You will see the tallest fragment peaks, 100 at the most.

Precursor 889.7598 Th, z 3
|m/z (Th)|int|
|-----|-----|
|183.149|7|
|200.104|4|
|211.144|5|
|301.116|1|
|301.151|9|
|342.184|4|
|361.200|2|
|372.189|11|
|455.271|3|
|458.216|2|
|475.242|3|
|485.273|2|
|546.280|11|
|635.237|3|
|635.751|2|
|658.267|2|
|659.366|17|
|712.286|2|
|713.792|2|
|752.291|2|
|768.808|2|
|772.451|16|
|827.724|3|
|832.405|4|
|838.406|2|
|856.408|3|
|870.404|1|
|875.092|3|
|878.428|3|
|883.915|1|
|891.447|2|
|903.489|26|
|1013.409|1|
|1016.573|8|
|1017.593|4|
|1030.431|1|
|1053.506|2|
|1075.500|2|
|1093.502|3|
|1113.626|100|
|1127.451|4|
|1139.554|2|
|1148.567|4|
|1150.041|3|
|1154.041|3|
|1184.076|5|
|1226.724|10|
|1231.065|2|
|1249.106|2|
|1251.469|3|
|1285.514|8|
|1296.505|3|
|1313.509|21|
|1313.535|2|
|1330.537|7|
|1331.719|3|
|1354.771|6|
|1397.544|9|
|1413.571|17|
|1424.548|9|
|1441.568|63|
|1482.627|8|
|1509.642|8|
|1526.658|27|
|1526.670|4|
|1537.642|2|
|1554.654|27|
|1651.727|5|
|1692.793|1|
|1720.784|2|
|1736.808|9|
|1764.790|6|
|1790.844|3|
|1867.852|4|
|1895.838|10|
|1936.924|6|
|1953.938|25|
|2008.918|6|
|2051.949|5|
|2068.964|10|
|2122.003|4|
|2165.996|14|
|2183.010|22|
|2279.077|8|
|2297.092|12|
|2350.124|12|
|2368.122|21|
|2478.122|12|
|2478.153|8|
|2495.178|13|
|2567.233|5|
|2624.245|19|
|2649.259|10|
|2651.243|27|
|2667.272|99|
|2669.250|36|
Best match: TAQAINDFNNGEQLPLMILANWR with a calcium ion in place of two protons (+37.947 Da); the site is not settled
Conf.: strong
Labelled peaks: 183.15 is internal LP-CO; 200.10 is internal AQ; 211.14 is internal LP; 301.12 is internal NGE; 301.15 is b(3); 342.18 is internal PLM; 361.20 is y(2); 372.19 is b(4); 455.27 is internal LPLM; 458.22 is y(3)-NH3; 475.24 is y(3); 485.27 is b(5); 546.28 is y(4); 659.37 is y(5); 752.29 is b(7); 772.45 is y(6); 832.41 is y(21)^3; 903.49 is y(7); 1013.41 is b(9); 1016.57 is y(8); 1113.63 is y(9); 1127.45 is b(10); 1139.55 is y(19)-H2O^2; 1184.08 is y(20)^2; 1285.51 is a(12); 1313.51 is b(12); 1354.77 is y(11); 1413.57 is a(13); 1424.55 is b(13)-NH3; 1441.57 is b(13); 1526.66 is a(14); 1554.65 is b(14); 1736.81 is a(16); 1764.79 is b(16); 1895.84 is b(17); 2008.92 is b(18); 2051.95 is y(17)-NH3; 2068.96 is y(17); 2122.00 is b(19); 2166.00 is y(18)-NH3; 2183.01 is y(18); 2279.08 is y(19)-NH3; 2350.12 is y(20)-NH3; 2478.15 is y(21)-NH3; 2495.18 is y(21); 2667.27 is parent

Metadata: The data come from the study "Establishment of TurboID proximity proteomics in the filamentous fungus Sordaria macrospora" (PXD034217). The sample analysed here came from Sordaria macrospora. enzyme=trypsin. Tandem mass spectra were obtained on Q Exactive HF. The peak lists were processed by MaxQuant, which moves fragments of known charge to their 1+ m/z.